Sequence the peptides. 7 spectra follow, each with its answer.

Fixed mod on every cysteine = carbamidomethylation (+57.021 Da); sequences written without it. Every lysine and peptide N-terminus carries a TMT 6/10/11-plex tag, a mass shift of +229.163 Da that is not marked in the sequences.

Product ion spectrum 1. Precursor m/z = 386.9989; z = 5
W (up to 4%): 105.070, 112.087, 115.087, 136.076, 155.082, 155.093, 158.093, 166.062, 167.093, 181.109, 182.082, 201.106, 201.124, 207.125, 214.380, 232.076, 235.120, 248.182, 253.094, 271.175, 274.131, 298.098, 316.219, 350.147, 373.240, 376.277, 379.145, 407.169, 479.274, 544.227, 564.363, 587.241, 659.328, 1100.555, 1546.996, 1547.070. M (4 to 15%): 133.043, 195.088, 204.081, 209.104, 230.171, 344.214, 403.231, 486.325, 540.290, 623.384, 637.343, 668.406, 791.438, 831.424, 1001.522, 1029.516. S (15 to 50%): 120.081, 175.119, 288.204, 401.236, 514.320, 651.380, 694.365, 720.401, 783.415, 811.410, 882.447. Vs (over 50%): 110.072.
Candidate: NGLHCAFAHGPHDLR
Est. probability: 99%
Fragment annotation: 175.119 is y1, 288.204 is y2, 403.231 is y3, 540.290 is y4, 637.343 is y5, 694.365 is y6, 831.424 is y7, 344.214 is b1, 401.236 is b2, 514.320 is b3, 651.380 is b4, 811.410 is b5, 882.447 is b6, 1029.516 is b7, 1100.555 is b8, 158.093 is y1-NH3, 271.175 is y2-NH3, 316.219 is a1, 373.240 is a2, 486.325 is a3, 623.384 is a4, 783.415 is a5, 1001.522 is a7, 155.082 is GP internal, 167.093 is HG-CO internal, 181.109 is AH-CO internal, 195.088 is HG internal, 204.081 is CA-CO internal, 207.125 is PH-CO internal, 209.104 is AH internal, 232.076 is CA internal, 235.120 is PH internal, 253.094 is HD internal, 298.098 is HC internal, 350.147 is PHD internal, 379.145 is CAF internal, 407.169 is GPHD internal, 110.072 is immonium H, 112.087 is immonium R-NH3, 120.081 is immonium F, 133.043 is immonium C(cam), 230.171 is whole tag

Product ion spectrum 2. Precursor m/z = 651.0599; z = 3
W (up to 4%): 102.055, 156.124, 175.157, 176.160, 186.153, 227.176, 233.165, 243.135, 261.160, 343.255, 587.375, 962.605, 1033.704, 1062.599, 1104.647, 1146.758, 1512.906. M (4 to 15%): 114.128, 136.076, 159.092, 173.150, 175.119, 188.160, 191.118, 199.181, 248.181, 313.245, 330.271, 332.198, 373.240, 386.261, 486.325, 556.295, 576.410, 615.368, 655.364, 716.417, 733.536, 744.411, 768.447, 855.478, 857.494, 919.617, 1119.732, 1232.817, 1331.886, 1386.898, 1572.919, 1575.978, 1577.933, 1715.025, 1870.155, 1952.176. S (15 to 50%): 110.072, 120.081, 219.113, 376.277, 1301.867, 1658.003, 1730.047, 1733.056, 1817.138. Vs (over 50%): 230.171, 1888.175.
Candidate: M[Oxidation]NEVISLWKK
Est. probability: 90%
Fragment annotation: 376.277 is y1, 733.536 is y2, 919.617 is y3, 1119.732 is y5, 1232.817 is y6, 1331.886 is y7, 556.295 is b3-CH4SO, 655.364 is b4-CH4SO, 768.447 is b5-CH4SO, 855.478 is b6-CH4SO, 102.055 is immonium E, 159.092 is immonium W, 230.171 is whole tag

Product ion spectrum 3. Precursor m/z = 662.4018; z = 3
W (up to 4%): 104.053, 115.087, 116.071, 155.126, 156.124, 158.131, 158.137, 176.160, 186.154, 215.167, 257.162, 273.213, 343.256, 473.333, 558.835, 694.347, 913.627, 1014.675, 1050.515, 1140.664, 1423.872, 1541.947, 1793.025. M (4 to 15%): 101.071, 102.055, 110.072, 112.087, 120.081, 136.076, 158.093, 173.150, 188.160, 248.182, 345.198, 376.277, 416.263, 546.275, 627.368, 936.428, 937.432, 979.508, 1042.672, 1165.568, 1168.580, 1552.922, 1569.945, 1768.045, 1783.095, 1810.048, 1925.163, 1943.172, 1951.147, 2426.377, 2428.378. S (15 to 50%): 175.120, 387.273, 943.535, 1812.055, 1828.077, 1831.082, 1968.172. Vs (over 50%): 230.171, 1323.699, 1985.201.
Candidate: LKVNELREELQR
Est. probability: 90%
Fragment annotation: 175.120 is y1, 416.263 is y3, 943.535 is y7, 343.256 is b1, 913.627 is b4, 1042.672 is b5, 1569.945 is b9, 158.093 is y1-NH3, 1423.872 is b8-NH3, 1552.922 is b9-NH3, 1014.675 is a5, 1541.947 is a9, 1985.201 is precursor, 101.071 is immonium Q, 102.055 is immonium E, 112.087 is immonium R-NH3, 230.171 is whole tag

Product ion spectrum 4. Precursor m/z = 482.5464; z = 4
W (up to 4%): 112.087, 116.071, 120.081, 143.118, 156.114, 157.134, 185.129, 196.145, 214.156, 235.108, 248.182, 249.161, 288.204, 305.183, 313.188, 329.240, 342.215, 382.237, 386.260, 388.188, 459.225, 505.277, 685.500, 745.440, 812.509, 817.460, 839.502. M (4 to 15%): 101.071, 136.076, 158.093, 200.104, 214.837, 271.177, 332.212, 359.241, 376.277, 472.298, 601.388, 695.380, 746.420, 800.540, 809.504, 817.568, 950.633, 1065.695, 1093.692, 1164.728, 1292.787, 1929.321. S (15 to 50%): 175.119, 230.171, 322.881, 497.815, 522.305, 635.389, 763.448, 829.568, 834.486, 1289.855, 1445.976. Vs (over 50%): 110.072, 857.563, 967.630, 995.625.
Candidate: VKGGGHVAQIYAIR
Est. probability: 99%
Fragment annotation: 175.119 is y1, 288.204 is y2, 359.241 is y3, 522.305 is y4, 635.389 is y5, 763.448 is y6, 834.486 is y7, 329.240 is b1, 800.540 is b4, 857.563 is b5, 497.815 is b6++, 332.212 is b6+++, 1093.692 is b7, 1164.728 is b8, 1292.787 is b9, 158.093 is y1-NH3, 271.177 is y2-NH3, 342.215 is y3-NH3, 505.277 is y4-NH3, 746.420 is y6-NH3, 817.460 is y7-NH3, 829.568 is a5, 1065.695 is a7, 157.134 is AI-CO internal, 185.129 is AI internal, 200.104 is AQ internal, 235.108 is YA internal, 313.188 is AQI internal, 101.071 is immonium Q, 110.072 is immonium H, 112.087 is immonium R-NH3, 136.076 is immonium Y, 230.171 is whole tag

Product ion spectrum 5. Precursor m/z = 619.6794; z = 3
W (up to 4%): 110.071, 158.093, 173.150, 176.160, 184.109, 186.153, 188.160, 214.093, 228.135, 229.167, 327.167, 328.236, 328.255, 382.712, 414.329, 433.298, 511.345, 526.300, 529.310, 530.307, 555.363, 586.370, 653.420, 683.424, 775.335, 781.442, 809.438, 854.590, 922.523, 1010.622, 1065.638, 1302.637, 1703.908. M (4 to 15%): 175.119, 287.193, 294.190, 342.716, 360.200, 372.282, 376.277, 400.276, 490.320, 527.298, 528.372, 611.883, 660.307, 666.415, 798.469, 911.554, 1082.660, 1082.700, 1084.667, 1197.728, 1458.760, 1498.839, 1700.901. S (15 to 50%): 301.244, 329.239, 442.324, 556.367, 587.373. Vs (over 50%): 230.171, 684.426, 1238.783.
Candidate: GIPKLDDANDAGGR
Est. probability: 90%
Fragment annotation: 175.119 is y1, 360.200 is y4, 660.307 is y7, 775.335 is y8, 287.193 is b1, 400.276 is b2, 854.590 is b4, 1082.700 is b6, 1197.728 is b7, 158.093 is y1-NH3, 372.282 is a2, 230.171 is whole tag

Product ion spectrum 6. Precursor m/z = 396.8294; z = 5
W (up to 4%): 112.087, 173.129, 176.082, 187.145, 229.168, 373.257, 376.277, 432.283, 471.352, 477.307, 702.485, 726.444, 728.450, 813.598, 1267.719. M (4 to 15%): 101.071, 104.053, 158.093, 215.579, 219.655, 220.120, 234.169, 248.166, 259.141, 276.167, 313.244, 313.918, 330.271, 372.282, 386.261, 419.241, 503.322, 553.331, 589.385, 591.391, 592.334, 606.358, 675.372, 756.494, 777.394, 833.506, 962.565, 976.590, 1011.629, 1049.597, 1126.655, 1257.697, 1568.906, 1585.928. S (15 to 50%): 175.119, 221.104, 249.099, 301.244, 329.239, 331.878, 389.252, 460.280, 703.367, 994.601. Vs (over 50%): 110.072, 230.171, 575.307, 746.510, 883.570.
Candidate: VHSLQHSGEKPFR
Est. probability: 99%
Fragment annotation: 175.119 is y1, 419.241 is y3, 962.565 is y6, 1049.597 is y7, 329.239 is b1, 553.331 is b3, 158.093 is y1-NH3, 301.244 is a1, 101.071 is immonium Q, 110.072 is immonium H, 112.087 is immonium R-NH3, 230.171 is whole tag

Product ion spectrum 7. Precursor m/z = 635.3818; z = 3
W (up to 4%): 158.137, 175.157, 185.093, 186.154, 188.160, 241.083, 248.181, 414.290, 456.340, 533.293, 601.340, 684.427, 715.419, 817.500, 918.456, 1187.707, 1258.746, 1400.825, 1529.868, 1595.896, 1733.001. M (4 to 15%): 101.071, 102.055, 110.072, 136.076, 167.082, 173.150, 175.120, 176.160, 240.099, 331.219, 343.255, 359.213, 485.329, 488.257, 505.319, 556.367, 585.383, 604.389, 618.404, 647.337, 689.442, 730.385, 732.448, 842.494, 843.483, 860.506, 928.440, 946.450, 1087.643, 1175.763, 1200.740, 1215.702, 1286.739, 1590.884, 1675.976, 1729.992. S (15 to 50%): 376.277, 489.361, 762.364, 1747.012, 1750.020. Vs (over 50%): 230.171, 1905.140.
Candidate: EEIEKQALEK
Est. probability: 99%
Fragment annotation: 376.277 is y1, 505.319 is y2, 618.404 is y3, 689.442 is y4, 817.500 is y5, 359.213 is b1, 488.257 is b2, 601.340 is b3, 730.385 is b4, 1087.643 is b5, 1215.702 is b6, 1286.739 is b7, 331.219 is a1, 1187.707 is a6, 1258.746 is a7, 101.071 is immonium Q, 102.055 is immonium E, 230.171 is whole tag

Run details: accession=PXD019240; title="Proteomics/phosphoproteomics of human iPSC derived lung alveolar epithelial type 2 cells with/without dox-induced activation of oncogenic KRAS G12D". The biological material was derived from Homo sapiens. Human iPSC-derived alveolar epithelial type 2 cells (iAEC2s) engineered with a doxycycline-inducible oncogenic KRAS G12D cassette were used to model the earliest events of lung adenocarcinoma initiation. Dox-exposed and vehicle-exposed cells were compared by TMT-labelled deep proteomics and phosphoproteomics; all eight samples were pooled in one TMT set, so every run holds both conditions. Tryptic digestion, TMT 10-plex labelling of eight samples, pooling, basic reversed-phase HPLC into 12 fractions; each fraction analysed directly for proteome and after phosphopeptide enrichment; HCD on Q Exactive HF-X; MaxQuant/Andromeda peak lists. The digestion used trypsin. Measurements were performed with Q Exactive HF-X as the instrument. These are deconvoluted peaks, so an ion of higher charge, the precursor included, can appear at its 1+ m/z.